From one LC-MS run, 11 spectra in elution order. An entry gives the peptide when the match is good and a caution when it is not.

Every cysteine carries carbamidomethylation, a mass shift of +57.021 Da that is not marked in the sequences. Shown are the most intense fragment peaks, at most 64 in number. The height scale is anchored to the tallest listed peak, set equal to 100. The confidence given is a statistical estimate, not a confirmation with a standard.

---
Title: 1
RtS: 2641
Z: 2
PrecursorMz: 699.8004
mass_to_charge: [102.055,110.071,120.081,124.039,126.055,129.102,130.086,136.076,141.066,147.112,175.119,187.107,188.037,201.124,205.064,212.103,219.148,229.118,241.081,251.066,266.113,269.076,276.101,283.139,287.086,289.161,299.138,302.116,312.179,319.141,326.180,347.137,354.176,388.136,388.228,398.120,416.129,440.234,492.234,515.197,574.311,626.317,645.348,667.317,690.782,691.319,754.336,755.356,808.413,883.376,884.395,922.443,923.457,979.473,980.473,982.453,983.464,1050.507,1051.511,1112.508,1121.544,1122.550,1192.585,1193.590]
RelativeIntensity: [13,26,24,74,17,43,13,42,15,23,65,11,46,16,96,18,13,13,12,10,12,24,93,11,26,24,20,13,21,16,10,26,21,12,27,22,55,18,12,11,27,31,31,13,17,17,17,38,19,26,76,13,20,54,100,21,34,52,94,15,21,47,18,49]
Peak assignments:
  175.119 y(1)+ +R
  312.179 y(2)+ +H
  440.234 y(3)+ +Q
  626.317 y(4)+ +W
  755.356 y(5)+ +E
  884.395 y(6)+ +E
  983.464 y(7)+ +V
  492.234 y(7)++
  1112.508 y(8)+ +E
  287.086 b(2)+ +(+42.01)-ED
  416.129 b(3)+ +E
  515.197 b(4)+ +V
  269.076 b(2)-H2O+
  398.120 b(3)-H2O+
  388.136 a(3)+
  102.055 imm(E)
  110.071 imm(H)
Ranked matches:
1. (+42.01)-EDEVEEWQHR - low, 60%

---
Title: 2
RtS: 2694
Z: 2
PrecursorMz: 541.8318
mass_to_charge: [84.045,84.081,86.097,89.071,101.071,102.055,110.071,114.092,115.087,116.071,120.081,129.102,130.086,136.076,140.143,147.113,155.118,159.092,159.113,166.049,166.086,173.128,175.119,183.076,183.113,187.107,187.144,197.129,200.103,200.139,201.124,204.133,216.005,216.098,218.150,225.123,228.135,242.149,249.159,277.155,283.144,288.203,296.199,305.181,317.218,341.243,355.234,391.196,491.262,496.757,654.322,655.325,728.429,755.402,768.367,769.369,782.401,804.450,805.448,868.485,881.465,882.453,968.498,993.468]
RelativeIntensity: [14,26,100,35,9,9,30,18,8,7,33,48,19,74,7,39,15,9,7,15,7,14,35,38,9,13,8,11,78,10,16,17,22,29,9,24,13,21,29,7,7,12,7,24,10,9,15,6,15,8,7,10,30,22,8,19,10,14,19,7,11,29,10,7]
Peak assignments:
  147.113 y(1)+ +K
  204.133 y(2)+ +G
  317.218 y(3)+ +L
  728.429 y(7)+
  242.149 b(2)+ +(+26.02)-SK
  355.234 b(3)+ +L
  129.102 y(1)-H2O+
  130.086 y(1)-NH3+
  187.107 y(2)-NH3+
  225.123 b(2)-NH3+
  84.081 imm(K-NH3)
  86.097 imm(L/I)
Ranked matches:
1. (+26.02)-SKLPNTVLGK - high, 85%

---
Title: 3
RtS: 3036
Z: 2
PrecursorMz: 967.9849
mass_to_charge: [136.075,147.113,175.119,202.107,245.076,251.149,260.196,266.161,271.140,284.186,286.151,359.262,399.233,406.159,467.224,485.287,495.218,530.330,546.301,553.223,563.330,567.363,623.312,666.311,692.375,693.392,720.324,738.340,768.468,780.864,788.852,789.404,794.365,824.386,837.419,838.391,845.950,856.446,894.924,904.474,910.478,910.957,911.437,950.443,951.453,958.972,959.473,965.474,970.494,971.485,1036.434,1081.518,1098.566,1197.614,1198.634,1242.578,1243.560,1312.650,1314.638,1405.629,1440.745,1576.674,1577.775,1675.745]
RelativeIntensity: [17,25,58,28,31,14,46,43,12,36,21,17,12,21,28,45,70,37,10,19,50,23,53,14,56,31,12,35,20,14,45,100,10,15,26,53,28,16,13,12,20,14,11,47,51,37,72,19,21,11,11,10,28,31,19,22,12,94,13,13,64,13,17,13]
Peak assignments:
  147.113 y(1)+ +K
  260.196 y(2)+ +L
  359.262 y(3)+ +V
  530.330 y(5)+ +GN
  693.392 y(6)+ +Y
  856.446 y(7)+ +Y
  970.494 y(8)+ +N
  1098.566 y(9)+ +Q
  1197.614 y(10)+ +V
  1312.650 y(11)+ +D
  1440.745 y(12)+ +K
  789.404 y(13)++ +H
  845.950 y(14)++ +I
  910.478 y(15)++ +E
  245.076 b(2)+ +DE
  495.218 b(4)+ +IH
  623.312 b(5)+ +K
  738.340 b(6)+ +D
  837.419 b(7)+ +V
  965.474 b(8)+ +Q
  1242.578 b(10)+ +NY
  1405.629 b(11)+ +Y
  1576.674 b(13)+ +GN
  788.852 b(13)++
  1675.745 b(14)+ +V
  838.391 b(14)++
  894.924 b(15)++ +L
  1081.518 y(9)-NH3+
  720.324 b(6)-H2O+
  467.224 a(4)+
  958.972 precursor-H2O++
  959.473 precursor-NH3++
  251.149 int IH
  266.161 int HK
  271.140 int GNV
  136.075 imm(Y)
Ranked matches:
1. DEIHKDVQNYYGNVLK - very high, 99%

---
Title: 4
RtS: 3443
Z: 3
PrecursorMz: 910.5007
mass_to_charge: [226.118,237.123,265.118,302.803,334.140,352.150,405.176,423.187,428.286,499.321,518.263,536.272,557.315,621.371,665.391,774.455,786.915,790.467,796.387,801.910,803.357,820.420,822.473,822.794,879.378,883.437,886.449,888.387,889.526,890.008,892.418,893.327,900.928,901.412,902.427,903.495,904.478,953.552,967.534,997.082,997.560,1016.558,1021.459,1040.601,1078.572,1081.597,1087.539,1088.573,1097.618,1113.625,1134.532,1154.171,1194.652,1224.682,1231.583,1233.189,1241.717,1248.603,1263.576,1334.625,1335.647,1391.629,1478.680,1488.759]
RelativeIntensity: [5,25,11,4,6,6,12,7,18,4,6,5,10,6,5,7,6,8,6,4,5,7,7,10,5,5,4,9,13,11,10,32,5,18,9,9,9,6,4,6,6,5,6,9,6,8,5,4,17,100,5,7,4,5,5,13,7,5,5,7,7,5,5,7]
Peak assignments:
  774.455 y(7)+
  903.495 y(8)+ +E
  1016.558 y(9)+ +I
  1113.625 y(10)+ +P
  557.315 y(10)++
  1241.717 y(11)+ +K
  621.371 y(11)++
  790.467 y(14)++ +PQL
  889.526 y(16)++ +PT
  953.552 y(17)++ +K
  997.082 y(18)++ +S
  1040.601 y(19)++ +S
  1097.618 y(20)++ +N
  1154.171 y(21)++ +L
  1233.189 y(23)++ +SA
  265.118 b(2)+ +TY
  352.150 b(3)+ +S
  423.187 b(4)+ +A
  536.272 b(5)+ +L
  1488.759 b(14)+
  886.449 y(8)-NH3+
  1224.682 y(11)-NH3+
  334.140 b(3)-H2O+
  405.176 b(4)-H2O+
  518.263 b(5)-H2O+
  237.123 a(2)+
  904.478 precursor-H2O+++
  226.118 int PQ
Ranked matches:
1. TYSALNSSKPTPQLKPIESSILAQR - very high, 99%

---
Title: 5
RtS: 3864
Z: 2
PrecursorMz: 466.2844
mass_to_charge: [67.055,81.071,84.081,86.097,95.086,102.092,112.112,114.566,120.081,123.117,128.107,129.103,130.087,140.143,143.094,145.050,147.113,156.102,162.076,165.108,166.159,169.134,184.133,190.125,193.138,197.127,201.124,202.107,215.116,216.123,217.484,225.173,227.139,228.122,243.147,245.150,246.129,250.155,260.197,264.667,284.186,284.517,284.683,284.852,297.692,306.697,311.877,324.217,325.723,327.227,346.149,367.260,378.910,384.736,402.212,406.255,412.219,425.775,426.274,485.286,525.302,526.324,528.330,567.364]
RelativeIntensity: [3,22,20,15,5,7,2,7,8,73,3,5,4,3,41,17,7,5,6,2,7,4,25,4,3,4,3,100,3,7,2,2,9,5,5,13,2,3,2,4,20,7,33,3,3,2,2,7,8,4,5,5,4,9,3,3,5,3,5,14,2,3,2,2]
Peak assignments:
  147.113 y(1)+ +K
  260.197 y(2)+ +I
  197.127 b(2)+ +(+26.02)-LG
  412.219 b(4)+ +SQ
  525.302 b(5)+ +I
  129.103 y(1)-H2O+
  130.087 y(1)-NH3+
  112.112 a(1)+
  169.134 a(2)+
  84.081 imm(K-NH3)
  86.097 imm(L/I)
  120.081 imm(F)
Ranked matches:
1. (+26.02)-LGSQIFIK - low, 40%

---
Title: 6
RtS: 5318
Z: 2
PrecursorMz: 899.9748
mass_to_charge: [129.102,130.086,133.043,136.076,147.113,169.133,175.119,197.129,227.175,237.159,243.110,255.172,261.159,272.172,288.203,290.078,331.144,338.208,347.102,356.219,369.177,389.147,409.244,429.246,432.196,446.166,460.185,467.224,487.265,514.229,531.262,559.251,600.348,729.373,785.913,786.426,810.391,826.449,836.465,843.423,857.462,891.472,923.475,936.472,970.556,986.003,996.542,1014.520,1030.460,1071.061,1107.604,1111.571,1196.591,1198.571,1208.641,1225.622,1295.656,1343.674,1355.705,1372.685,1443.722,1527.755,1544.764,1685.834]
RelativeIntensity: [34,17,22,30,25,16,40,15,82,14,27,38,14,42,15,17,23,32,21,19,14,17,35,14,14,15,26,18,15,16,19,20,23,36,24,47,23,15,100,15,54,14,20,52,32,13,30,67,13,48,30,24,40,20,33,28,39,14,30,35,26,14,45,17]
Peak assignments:
  147.113 y(1)+ +K
  826.449 y(7)+
  996.542 y(9)+ +GL
  1111.571 y(10)+ +D
  1225.622 y(11)+ +N
  1372.685 y(12)+ +F
  1443.722 y(13)+ +A
  1544.764 y(14)+ +T
  255.172 b(2)+ +(+42.01)-VI
  356.219 b(3)+ +T
  129.102 y(1)-H2O+
  130.086 y(1)-NH3+
  1527.755 y(14)-NH3+
  237.159 b(2)-H2O+
  338.208 b(3)-H2O+
  409.244 b(4)-H2O+
  227.175 a(2)+
  891.472 precursor-NH3++
Ranked matches:
1. (+42.01)-VITAFNDGLNHLDSLK - high, 85%

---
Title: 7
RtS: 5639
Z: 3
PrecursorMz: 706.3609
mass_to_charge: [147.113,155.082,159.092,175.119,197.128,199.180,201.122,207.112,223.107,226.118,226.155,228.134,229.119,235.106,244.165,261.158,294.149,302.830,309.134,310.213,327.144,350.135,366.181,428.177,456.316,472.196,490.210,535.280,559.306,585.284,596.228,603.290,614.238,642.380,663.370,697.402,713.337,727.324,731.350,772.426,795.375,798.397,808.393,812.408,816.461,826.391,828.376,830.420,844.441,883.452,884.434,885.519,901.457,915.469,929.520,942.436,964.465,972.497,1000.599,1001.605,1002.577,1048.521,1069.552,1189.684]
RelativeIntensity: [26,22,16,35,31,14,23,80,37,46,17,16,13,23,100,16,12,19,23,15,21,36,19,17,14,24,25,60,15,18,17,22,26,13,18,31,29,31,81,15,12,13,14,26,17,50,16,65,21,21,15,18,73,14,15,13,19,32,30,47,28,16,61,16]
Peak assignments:
  147.113 y(1)+ +K
  244.165 y(2)+ +P
  456.316 y(4)+ +LV
  642.380 y(6)+ +AD
  844.441 y(8)+ +SD
  915.469 y(9)+ +A
  972.497 y(10)+ +G
  1069.552 y(11)+ +P
  535.280 y(11)++
  327.144 b(2)+ +(+42.01)-FH
  490.210 b(3)+ +Y
  603.290 b(4)+ +L
  731.350 b(5)+ +Q
  366.181 b(5)++
  830.420 b(6)+ +V
  901.457 b(7)+ +A
  1048.521 b(8)+ +F
  226.155 y(2)-H2O+
  309.134 b(2)-H2O+
  472.196 b(3)-H2O+
  585.284 b(4)-H2O+
  713.337 b(5)-H2O+
  812.408 b(6)-H2O+
  883.452 b(7)-H2O+
  884.434 b(7)-NH3+
  155.082 int PG
  197.128 int VP
  201.122 int DL-CO
  226.118 int PGA
  228.134 int QV
  229.119 int DL
  310.213 int LVP
  428.177 int PGASD
Ranked matches:
1. (+42.01)-FHYLQVAFPGASDADLVPK - high, 85%

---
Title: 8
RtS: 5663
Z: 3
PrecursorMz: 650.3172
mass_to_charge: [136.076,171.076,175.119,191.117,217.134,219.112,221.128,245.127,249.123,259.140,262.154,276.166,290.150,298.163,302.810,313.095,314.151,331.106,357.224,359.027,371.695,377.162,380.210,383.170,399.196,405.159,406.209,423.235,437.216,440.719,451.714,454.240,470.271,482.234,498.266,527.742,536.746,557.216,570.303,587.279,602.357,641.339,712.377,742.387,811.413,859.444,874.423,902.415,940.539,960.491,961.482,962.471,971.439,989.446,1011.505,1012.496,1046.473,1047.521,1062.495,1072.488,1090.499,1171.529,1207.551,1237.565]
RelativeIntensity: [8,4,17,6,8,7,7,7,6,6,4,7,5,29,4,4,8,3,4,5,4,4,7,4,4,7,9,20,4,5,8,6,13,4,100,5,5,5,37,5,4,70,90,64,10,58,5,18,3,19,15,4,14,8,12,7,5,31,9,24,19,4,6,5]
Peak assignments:
  175.119 y(1)+ +R
  276.166 y(2)+ +T
  423.235 y(3)+ +F
  570.303 y(4)+ +F
  641.339 y(5)+ +A
  712.377 y(6)+ +A
  859.444 y(7)+ +F
  960.491 y(8)+ +T
  1047.521 y(9)+ +S
  1207.551 y(10)+ +C
  399.196 b(3)+ +(+26.02)-DRT
  498.266 b(4)+ +V
  298.163 b(5)++ +P
  742.387 b(6)+ +F
  371.695 b(6)++
  902.415 b(7)+ +C
  451.714 b(7)++
  989.446 b(8)+ +S
  1090.499 b(9)+ +T
  1237.565 b(10)+ +F
  259.140 y(2)-NH3+
  406.209 y(3)-NH3+
  971.439 b(8)-H2O+
  1072.488 b(9)-H2O+
  536.746 b(9)-H2O++
  470.271 a(4)+
  874.423 a(7)+
  1062.495 a(9)+
  191.117 int FA-CO
  217.134 int PF-CO
  219.112 int FA
  221.128 int TF-CO
  245.127 int PF
  249.123 int TF
  290.150 int FAA
  357.224 int RTV
  405.159 int PFC
  437.216 int FAAF
Ranked matches:
1. (+26.02)-DRTVPFCSTFAAFFTR - moderate, 75%

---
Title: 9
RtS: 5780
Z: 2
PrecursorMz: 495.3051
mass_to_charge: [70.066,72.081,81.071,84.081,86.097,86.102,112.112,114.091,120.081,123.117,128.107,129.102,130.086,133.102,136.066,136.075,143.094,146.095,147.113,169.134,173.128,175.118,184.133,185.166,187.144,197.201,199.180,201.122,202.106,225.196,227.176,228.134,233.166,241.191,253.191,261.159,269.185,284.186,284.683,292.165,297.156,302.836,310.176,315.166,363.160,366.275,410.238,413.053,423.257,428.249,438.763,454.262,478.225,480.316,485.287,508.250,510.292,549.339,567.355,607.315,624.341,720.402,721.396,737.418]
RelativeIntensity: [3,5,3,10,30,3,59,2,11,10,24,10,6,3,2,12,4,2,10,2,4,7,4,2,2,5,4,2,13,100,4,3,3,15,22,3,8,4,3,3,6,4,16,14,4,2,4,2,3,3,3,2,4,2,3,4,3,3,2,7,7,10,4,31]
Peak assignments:
  147.113 y(1)+ +K
  310.176 y(2)+ +Y
  423.257 y(3)+ +L
  510.292 y(4)+ +S
  624.341 y(5)+ +N
  737.418 y(6)+ +I
  253.191 b(2)+ +(+26.02)-LI
  366.275 b(3)+ +I
  480.316 b(4)+ +N
  567.355 b(5)+ +S
  129.102 y(1)-H2O+
  130.086 y(1)-NH3+
  292.165 y(2)-H2O+
  549.339 b(5)-H2O+
  112.112 a(1)+
  225.196 a(2)+
  173.128 int SL-CO
  199.180 int II-CO
  201.122 int SL
  227.176 int II
  228.134 int IN
  297.156 int INS-H2O
  315.166 int INS
  428.249 int IINS
  84.081 imm(K-NH3)
  86.097 imm(L/I)
  136.075 imm(Y)
Ranked matches:
1. (+26.02)-LIINSLYK - moderate, 80%

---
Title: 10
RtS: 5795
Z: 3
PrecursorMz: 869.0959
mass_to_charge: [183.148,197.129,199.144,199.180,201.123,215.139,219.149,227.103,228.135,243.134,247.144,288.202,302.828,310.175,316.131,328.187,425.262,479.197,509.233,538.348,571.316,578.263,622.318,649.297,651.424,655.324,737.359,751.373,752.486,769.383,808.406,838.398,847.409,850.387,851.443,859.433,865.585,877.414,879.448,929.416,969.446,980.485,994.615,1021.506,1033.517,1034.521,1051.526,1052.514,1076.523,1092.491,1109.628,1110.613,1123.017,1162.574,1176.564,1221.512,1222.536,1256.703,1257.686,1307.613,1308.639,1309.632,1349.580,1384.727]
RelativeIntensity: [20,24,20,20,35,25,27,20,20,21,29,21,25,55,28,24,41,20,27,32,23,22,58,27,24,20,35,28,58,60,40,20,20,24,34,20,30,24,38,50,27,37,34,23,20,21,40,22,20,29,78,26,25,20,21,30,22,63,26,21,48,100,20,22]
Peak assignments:
  288.202 y(2)+ +LR
  425.262 y(3)+ +H
  538.348 y(4)+ +L
  651.424 y(5)+ +L
  752.486 y(6)+ +T
  994.615 y(8)+ +EL
  1109.628 y(9)+ +D
  1256.703 y(10)+ +F
  509.233 b(4)+
  622.318 b(5)+ +L
  769.383 b(6)+ +F
  929.416 b(7)+ +C
  1092.491 b(8)+ +Y
  1221.512 b(9)+ +E
  1349.580 b(10)+ +Q
  751.373 b(6)-H2O+
Ranked matches:
1. (+42.01)-HTEVLFCYEQFDELTLLHLR - low, 40%

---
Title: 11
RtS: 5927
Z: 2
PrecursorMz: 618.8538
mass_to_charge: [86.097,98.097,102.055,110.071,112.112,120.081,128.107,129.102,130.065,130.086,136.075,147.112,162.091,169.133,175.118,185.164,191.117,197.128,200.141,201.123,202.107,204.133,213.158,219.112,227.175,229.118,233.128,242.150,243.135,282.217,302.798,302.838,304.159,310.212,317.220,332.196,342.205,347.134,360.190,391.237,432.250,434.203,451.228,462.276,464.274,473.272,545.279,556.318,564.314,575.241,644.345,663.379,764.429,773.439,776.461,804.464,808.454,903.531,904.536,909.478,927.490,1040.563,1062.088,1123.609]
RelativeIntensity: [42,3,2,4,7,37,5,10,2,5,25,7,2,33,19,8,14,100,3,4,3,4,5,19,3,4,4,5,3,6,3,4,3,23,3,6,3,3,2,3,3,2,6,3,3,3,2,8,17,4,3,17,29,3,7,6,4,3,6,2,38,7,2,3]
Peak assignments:
  175.118 y(1)+ +R
  304.159 y(2)+ +E
  451.228 y(3)+ +F
  564.314 y(4)+ +L
  663.379 y(5)+ +V
  332.196 y(5)++
  764.429 y(6)+ +T
  927.490 y(7)+ +Y
  1040.563 y(8)+ +I
  197.128 b(2)+ +(+26.02)-LG
  310.212 b(3)+ +I
  473.272 b(4)+ +Y
  434.203 y(3)-NH3+
  909.478 y(7)-H2O+
  556.318 b(5)-H2O+
  112.112 a(1)+
  169.133 a(2)+
  282.217 a(3)+
  185.164 int VL-CO
  201.123 int TV
  213.158 int VL
  86.097 imm(L/I)
  102.055 imm(E)
  120.081 imm(F)
  136.075 imm(Y)
Ranked matches:
1. (+26.02)-LGIYTVLFER - moderate, 75%

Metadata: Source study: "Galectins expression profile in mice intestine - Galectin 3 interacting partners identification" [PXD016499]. The sample was prepared from Mus musculus. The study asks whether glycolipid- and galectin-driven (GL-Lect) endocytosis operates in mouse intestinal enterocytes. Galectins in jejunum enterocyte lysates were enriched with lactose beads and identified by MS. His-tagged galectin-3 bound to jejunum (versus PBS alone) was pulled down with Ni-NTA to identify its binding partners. Experimental condition: strain: C57BL/6; material: jejunum enterocytes. The enzyme used for digestion was trypsin. Peptides were fragmented with HCD.